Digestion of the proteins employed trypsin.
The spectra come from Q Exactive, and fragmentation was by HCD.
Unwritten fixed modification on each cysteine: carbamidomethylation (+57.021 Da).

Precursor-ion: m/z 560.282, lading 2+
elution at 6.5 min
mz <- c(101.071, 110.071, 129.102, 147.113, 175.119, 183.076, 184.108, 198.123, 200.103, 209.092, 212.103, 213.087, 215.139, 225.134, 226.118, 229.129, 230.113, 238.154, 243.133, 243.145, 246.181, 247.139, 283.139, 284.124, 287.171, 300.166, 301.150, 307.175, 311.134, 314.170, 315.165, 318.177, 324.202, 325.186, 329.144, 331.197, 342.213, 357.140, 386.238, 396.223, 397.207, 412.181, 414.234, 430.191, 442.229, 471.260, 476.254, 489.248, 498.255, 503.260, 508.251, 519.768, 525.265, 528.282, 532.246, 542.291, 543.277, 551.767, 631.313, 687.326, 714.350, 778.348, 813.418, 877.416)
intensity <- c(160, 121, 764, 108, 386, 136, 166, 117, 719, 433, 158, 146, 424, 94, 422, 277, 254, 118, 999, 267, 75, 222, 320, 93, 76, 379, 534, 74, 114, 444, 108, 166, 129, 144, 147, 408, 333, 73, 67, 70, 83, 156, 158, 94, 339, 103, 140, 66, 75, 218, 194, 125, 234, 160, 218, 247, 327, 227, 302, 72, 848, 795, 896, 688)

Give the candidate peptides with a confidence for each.
NKVM[+15.9949]VNQDR
Assignment confidence: 99%

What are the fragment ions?
y1 = 175.119, y4 = 532.246, y5 = 631.313, y6 = 778.348, y7 = 877.416, y8++ = 503.260, b2 = 243.145, b3 = 342.213, b4 = 489.248, y6-CH4SO = 714.350, y7-CH4SO = 813.418, y8-CH4SO++ = 471.260, b2-H2O = 225.134, b2-NH3 = 226.118, b3-H2O = 324.202, b3-NH3 = 325.186, p-CH4SO++ = 528.282, p-NH3++ = 551.767, Q immonium = 101.071

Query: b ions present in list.
b2, b3 and b4.

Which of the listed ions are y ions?
y1, y4, y5, y6, y7 and y8.

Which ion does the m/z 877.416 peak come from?
Assignment for m/z 877.416: y7, i.e. the last 7 residues (VMVNQDR), charge 1+.